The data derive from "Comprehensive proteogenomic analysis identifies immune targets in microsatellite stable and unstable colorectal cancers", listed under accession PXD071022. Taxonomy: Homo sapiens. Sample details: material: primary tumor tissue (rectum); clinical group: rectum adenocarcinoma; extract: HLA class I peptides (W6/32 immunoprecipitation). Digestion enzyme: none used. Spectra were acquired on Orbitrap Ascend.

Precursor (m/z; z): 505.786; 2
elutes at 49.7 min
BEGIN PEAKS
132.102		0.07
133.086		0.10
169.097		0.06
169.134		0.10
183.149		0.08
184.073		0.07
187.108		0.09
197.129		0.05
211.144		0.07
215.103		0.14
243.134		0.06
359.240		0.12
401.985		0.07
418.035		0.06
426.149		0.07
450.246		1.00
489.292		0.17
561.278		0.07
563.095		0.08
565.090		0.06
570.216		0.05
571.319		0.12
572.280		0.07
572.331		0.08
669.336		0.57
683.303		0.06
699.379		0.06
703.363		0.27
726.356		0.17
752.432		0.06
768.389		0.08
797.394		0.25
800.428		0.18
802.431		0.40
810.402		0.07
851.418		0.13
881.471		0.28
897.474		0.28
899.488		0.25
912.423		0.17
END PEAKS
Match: IPTQPDARL (99%)
PTMs: none
Chemical formula: C44H75N13O14
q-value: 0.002
Taxon: Homo sapiens
Neutral mass: 1009.557 Da
Peak labels: y8 (897.474) | y7 (800.428) | y3 (359.240) | y5 (571.319) | a2 (183.149) | y1 (132.102) | b2 (211.144) | y6 (699.379)